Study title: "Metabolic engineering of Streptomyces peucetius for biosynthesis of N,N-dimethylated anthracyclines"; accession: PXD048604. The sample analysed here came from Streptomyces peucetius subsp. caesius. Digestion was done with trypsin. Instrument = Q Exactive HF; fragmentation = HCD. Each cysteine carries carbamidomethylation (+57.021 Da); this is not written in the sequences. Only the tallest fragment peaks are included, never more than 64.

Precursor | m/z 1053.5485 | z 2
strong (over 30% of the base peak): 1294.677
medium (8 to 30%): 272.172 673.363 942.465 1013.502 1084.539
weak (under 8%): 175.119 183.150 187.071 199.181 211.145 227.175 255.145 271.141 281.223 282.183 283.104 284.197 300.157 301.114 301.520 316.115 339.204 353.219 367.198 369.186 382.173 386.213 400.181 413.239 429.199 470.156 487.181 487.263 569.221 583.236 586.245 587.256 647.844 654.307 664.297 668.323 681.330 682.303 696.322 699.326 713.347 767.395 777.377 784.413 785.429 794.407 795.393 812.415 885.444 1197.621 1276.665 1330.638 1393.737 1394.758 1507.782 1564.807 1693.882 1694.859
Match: LIGEEGNVPLAAGPDSVTNPR (near certain, 99%)
Matched intensity: 81%
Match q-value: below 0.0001
Observed mass: 2105.082 Da
Peak annotations:
175.12  y1
183.15  int PL-CO
187.07  int GE
199.18  a2
211.15  int PL
227.18  b2
255.15  y2-NH3
271.14  int GNV
272.17  y2
282.18  int PLA
283.10  int EGN-H2O
284.20  b3
300.16  int IGE
301.11  int EGN
316.12  int GEE
353.22  int PLAA
369.19  y3-NH3
386.21  y3
400.18  int EGNV
413.24  b4
429.20  int IGEE
487.26  y4
647.84  y13 2+
673.36  y6
696.32  b7-NH3
713.35  b7
794.41  b8-H2O
795.39  b8-NH3
812.42  b8
885.44  y8
942.47  y9
1013.50  y10
1084.54  y11
1197.62  y12
1276.67  y13-H2O
1294.68  y13
1393.74  y14
1507.78  y15
1564.81  y16